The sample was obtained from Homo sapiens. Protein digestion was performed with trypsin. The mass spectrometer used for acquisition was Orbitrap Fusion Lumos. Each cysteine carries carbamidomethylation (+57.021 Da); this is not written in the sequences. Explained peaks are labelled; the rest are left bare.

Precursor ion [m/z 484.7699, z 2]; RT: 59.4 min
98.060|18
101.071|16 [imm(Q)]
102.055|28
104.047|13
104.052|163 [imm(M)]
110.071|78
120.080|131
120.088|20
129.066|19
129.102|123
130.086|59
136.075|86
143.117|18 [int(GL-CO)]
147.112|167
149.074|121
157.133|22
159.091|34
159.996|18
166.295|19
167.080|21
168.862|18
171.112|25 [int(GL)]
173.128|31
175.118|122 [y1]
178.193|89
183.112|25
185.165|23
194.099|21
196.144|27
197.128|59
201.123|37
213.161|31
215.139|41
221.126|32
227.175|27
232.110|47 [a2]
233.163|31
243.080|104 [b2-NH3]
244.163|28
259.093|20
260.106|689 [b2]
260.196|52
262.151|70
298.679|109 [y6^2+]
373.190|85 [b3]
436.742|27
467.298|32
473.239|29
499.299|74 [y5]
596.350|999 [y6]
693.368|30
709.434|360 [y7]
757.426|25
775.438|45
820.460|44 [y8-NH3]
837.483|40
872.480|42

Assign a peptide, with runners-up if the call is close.
1. MQLPGPGLR, 99%

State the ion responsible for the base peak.
The signal at m/z 596.350 is annotated y6: the last 6 residues (PGPGLR), charge 1+.